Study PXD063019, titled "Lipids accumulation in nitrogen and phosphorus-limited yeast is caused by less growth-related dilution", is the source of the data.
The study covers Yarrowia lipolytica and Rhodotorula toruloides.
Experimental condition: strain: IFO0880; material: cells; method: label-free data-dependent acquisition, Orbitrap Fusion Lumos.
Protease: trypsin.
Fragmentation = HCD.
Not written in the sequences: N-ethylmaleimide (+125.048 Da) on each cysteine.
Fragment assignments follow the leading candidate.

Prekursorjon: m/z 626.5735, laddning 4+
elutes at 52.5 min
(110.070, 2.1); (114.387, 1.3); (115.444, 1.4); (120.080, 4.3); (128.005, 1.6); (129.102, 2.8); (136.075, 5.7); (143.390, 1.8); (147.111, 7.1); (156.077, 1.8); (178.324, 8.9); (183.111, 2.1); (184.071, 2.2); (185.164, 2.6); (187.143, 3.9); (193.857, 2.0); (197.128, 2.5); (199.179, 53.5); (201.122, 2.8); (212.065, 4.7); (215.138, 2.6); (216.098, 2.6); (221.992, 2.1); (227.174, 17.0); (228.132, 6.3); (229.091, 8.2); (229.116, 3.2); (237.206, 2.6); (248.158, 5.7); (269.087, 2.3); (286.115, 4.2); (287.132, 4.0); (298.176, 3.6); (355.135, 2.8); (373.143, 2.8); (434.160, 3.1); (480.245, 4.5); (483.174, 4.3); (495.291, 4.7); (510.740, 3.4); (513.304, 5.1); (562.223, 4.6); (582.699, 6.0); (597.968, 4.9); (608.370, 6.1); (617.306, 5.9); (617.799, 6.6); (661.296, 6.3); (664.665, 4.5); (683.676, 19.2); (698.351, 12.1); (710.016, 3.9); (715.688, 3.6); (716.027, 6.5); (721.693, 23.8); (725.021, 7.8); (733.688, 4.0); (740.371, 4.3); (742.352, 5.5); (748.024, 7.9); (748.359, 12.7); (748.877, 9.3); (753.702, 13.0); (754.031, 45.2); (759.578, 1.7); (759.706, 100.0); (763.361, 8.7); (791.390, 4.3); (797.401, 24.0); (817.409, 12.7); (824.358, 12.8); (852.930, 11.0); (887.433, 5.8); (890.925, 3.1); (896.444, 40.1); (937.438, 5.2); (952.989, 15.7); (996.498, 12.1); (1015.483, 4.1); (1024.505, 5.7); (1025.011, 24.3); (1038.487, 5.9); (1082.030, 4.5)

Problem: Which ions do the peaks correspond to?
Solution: 147.111 -> y1 +K, 248.158 -> y2 +T, 480.245 -> y4 +TM, 740.371 -> y6 +PY, 698.351 -> y12++, 748.877 -> y13++ +T, 817.409 -> y14++ +H, 852.930 -> y15++ +A, 896.444 -> y16++ +S, 597.968 -> y16+++, 952.989 -> y17++ +I, 996.498 -> y18++ +S, 664.665 -> y18+++, 1025.011 -> y19++ +G, 683.676 -> y19+++, 1082.030 -> y20++ +N, 721.693 -> y20+++, 759.706 -> y21+++ +N, 797.401 -> y22+++ +I, 227.174 -> b2 +II, 129.102 -> y1-H2O, 887.433 -> y16-H2O++, 199.179 -> a2, 183.111 -> int(SI-H2O), 201.122 -> int(SI), 228.132 -> int(IN), 229.091 -> int(NN), 286.115 -> int(NNG), 373.143 -> int(NNGS), 110.070 -> immonium H, 120.080 -> immonium F, 136.075 -> immonium Y

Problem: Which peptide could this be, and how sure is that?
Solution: IINNGSISAHTPRPFSAPYTMTK, probability 99%

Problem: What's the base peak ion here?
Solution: The peak at m/z 759.706 belongs to y21+++, i.e. the last 21 residues (NNGSISAHTPRPFSAPYTMTK), charge 3+.

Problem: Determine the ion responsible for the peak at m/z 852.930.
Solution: The peak at m/z 852.930 comes from y15++, that is, the last 15 residues (AHTPRPFSAPYTMTK), charge 2+.